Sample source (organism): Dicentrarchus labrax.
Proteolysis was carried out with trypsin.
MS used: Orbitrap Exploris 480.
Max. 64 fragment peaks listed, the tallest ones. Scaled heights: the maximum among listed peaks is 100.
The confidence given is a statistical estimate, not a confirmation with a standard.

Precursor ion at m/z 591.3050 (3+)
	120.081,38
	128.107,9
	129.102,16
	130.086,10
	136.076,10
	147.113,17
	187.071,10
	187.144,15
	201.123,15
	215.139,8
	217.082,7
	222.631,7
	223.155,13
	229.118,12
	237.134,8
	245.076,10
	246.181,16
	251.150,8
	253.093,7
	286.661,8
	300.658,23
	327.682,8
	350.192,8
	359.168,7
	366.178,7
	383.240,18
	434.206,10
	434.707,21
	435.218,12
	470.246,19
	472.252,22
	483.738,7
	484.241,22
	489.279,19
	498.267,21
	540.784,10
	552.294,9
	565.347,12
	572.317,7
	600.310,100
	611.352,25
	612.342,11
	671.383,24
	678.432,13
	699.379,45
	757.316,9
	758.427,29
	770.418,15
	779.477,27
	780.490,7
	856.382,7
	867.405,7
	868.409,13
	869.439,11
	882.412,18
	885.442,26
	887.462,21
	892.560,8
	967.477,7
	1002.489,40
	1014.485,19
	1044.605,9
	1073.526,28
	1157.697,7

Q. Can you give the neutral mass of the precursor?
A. By the relation M = (m/z − 1.00728) × 3, M is 1770.893 Da.

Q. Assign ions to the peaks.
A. 147.113 (y1); 246.181 (y2); 383.240 (y3); 498.267 (y4); 611.352 (y5); 758.427 (y6); 887.462 (y7); 1002.489 (y8); 1073.526 (y9); 359.168 (b3); 472.252 (b4); 600.310 (b5); 300.658 (b5++); 699.379 (b6); 350.192 (b6++); 770.418 (b7); 885.442 (b8); 1014.485 (b9); 129.102 (y1-H2O); 130.086 (y1-NH3); 868.409 (b8-NH3); 572.317 (a5); 671.383 (a6); 187.071 (int. AD); 201.123 (int. DL-CO); 217.082 (int. DE-CO); 229.118 (int. DL); 237.134 (int. HV); 245.076 (int. DE); 253.093 (int. DH); 366.178 (int. LDH); 120.081 (immonium F)

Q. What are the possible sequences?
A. SRDLQVADEFLDHVK (99%)
Probable second peptide in the scan: HIGPFNTDITLVYRK, 3+, precursor 591.99. Ions: 251.150 (b2); 552.294 (b5); 565.347 (y4); 678.432 (y5); 779.477 (y6); 882.412 (b8); 892.560 (y7)